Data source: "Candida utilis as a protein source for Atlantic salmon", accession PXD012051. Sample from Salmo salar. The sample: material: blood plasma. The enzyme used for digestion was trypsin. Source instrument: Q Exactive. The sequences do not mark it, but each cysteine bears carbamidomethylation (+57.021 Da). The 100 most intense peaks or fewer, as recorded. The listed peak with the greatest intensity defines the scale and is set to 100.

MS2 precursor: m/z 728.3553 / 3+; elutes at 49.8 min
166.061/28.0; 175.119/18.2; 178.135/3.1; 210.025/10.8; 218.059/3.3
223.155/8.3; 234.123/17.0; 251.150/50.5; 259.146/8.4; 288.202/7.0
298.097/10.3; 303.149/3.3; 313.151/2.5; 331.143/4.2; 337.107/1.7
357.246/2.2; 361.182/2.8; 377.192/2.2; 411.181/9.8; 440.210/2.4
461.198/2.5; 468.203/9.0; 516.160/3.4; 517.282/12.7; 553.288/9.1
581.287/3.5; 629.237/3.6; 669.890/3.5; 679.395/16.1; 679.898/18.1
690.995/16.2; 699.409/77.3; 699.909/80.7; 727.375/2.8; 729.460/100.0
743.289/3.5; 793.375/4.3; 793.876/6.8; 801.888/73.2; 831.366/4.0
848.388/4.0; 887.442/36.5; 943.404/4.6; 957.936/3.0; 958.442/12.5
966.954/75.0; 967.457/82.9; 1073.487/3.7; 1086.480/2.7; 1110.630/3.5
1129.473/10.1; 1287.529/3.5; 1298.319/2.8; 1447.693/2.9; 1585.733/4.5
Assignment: IHCGIPNTTVLEESDRGER [0.90]
Modifications: only the fixed ones | Formula: C89H147N29O33S | Cleavages seen: 8 of 18 | Residues whose order the peaks leave open: I1-H2, P6-E12, E13-D15, G17-E18
Peak labels: y17^2 isotope = 967.457, y17^2 = 966.954, y14^2 = 801.888, b2 = 251.150, y1 = 175.119, y4 = 517.282, y17-NH3^2 = 958.442, internal HC = 298.097, b3 = 411.181, a5 = 553.288, b4 = 468.203, y4^2 = 259.146, a2 = 223.155, y14-NH3^2 isotope = 793.876, y14-NH3 = 1585.733, y14-NH3^2 = 793.375, internal CGI = 331.143, y7-NH3 = 831.366, y7 = 848.388, y9-NH3 = 1073.487, b5 = 581.287, internal CG = 218.059, b13-NH3 = 1447.693, y3 = 361.182, internal PNT = 313.151, a4 = 440.210